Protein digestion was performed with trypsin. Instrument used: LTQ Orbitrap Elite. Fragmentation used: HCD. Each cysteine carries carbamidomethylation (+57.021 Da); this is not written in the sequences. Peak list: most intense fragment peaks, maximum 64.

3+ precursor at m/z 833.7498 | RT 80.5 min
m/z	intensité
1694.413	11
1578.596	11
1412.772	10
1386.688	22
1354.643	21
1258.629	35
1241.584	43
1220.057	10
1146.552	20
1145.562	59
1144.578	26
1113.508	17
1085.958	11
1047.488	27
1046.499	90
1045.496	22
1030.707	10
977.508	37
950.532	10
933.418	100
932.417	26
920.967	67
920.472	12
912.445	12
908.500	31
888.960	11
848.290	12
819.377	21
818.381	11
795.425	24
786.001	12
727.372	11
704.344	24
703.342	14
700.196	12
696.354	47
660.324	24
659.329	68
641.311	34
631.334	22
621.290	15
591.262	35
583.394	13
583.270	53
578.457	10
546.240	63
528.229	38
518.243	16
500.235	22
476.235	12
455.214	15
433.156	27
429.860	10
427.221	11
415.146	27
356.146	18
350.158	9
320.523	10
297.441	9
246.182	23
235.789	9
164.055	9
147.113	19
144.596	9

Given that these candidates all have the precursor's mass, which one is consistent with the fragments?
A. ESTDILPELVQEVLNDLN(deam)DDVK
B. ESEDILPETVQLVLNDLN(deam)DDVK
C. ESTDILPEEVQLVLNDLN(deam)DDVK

C. Match counts for b and y ions: 14 for A, 12 for B and 17 for C.

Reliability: very strong, 99%
Explained peaks:
y1	147.113
y2	246.182
y4	476.235
y5	591.262
y6	704.344
y7	819.377
y8	933.418
y9	1046.499
y10	1145.562
y11	1258.629
y12	1386.688
y16 2+	920.967
y17 2+	977.508
b4	433.156
b5	546.240
b6	659.329
b11	1241.584
y16-NH3 2+	912.445
b4-H2O	415.146
b5-H2O	528.229
b6-H2O	641.311
a5	518.243
a6	631.334
internal PEE	356.146
internal PEEV	455.214
internal PEEVQ	583.270
internal PEEVQL	696.354